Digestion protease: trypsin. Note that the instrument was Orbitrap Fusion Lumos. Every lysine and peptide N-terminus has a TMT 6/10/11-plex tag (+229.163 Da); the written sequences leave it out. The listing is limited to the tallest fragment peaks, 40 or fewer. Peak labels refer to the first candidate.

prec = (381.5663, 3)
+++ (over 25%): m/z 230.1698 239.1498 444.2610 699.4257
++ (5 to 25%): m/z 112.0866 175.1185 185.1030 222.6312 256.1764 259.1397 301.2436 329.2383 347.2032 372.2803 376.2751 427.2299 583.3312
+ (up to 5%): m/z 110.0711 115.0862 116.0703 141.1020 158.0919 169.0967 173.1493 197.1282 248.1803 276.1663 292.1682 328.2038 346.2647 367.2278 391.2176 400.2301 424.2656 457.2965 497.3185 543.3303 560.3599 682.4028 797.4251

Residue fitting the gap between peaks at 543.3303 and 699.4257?
The observed gap, 156.0954, agrees with the residue mass of arginine (R), 156.1011.

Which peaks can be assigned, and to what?
ion	m/z
b2	444.2610
b4	699.4257
whole tag	230.1698
y1	175.1185
b1	329.2383
a1	301.2436
y4-NH3	427.2299
y3	347.2032
int(VR)	256.1764
y5-NH3	583.3312
y2-NH3	259.1397
y4++	222.6312
imm. R-NH3	112.0866
b3	543.3303
y7-NH3	797.4251
y1-NH3	158.0919
b4-NH3	682.4028
int(PA)	169.0967
int(VRPA)	424.2656
y2	276.1663
y5-NH3++	292.1682
int(PA-CO)	141.1020

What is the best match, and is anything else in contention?
VDVRPATR [near certain]

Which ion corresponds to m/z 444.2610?
Assignment for m/z 444.2610: b2, i.e. the first 2 residues (VD), charge 1+.

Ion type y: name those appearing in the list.
y1, y2, y3 and y4.

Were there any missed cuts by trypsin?
Zero.

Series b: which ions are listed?
b1, b2, b3 and b4.